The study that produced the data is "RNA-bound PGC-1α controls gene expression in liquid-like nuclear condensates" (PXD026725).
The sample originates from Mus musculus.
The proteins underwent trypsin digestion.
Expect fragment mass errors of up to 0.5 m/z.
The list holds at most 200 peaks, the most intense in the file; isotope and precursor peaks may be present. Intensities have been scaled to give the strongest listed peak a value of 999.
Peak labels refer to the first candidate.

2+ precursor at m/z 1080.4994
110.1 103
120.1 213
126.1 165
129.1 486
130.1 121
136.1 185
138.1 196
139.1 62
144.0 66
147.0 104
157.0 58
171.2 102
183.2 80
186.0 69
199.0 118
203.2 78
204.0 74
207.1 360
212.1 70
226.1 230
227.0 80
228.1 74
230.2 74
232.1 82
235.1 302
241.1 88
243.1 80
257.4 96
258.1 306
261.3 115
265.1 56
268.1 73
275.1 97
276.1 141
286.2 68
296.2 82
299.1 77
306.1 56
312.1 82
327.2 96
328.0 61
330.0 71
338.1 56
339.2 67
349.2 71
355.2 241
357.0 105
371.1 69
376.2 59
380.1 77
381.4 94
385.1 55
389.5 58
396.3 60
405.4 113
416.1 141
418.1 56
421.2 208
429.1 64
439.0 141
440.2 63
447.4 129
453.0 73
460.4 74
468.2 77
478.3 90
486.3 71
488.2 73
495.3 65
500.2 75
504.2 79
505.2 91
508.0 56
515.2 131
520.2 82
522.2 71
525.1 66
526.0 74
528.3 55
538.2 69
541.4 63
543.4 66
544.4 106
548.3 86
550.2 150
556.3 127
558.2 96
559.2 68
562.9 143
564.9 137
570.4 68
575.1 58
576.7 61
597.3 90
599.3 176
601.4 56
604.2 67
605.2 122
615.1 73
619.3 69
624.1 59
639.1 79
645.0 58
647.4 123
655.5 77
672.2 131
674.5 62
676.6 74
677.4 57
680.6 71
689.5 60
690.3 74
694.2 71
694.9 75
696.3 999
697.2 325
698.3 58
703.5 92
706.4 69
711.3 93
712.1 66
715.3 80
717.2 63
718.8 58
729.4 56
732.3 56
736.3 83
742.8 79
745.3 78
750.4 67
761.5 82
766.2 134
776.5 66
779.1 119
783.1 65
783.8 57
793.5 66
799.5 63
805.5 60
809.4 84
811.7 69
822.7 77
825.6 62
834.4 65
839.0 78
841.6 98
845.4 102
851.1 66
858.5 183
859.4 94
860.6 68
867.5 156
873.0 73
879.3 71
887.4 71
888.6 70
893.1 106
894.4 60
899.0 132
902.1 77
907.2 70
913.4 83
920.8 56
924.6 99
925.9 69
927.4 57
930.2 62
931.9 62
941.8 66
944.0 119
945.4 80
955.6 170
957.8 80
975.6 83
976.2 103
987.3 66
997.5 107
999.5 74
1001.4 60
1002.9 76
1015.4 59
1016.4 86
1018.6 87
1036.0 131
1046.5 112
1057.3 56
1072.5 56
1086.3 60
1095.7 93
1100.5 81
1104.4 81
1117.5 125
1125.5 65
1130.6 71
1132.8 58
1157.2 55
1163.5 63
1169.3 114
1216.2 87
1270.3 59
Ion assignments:
ion	m/z
y1 +K	147.0
y2 +E	276.1
y4 +C(+57.02)Y	599.3
y5 +P	696.3
y13++	858.5
b2 +SF	235.1
y1-H2O	129.1
y2-H2O	258.1
y3-H2O	421.2
b5-NH3	556.3
b8-NH3	927.4
a2	207.1
imm F	120.1
imm Y	136.1
y5 isotope	697.2
Proposed peptide: SFIPKENQNFC(+57.02)VPC(+57.02)YEK - 0.99
PTMs: carbamidomethylation on C11 and carbamidomethylation on C14
Mass error: +1.2 ppm
Explained intensity: 21%
Cleavages seen: 6 of 16
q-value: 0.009
Protein: Four and a half LIM domains protein 2 (Fhl2, O70433)
Residues: 140-156
Measured neutral mass: 2158.984 Da